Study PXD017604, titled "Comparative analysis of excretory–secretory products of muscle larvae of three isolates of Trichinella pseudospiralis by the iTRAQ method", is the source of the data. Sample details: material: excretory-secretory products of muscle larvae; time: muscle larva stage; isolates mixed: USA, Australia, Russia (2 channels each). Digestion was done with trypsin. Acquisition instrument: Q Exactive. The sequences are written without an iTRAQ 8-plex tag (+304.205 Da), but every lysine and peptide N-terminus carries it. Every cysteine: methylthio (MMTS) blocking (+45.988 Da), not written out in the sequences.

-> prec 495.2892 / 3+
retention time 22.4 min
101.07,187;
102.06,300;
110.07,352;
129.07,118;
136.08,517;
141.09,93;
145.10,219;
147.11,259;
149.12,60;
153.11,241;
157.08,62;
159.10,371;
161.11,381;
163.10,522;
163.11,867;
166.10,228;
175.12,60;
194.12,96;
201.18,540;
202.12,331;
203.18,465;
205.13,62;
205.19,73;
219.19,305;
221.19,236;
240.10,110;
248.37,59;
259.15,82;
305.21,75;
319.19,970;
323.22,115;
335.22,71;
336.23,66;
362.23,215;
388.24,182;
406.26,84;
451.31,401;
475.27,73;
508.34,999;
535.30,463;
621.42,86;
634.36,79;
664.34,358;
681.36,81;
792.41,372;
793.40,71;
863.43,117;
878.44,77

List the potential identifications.
1) TEEQAIGK - 0.99

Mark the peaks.
  451.31 y1
  508.34 y2
  621.42 y3
  406.26 b1
  535.30 b2
  664.34 b3
  863.43 b5
  101.07 imm Q
  102.06 imm E
  305.21 cleaved tag

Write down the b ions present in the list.
b1, b2, b3 and b5.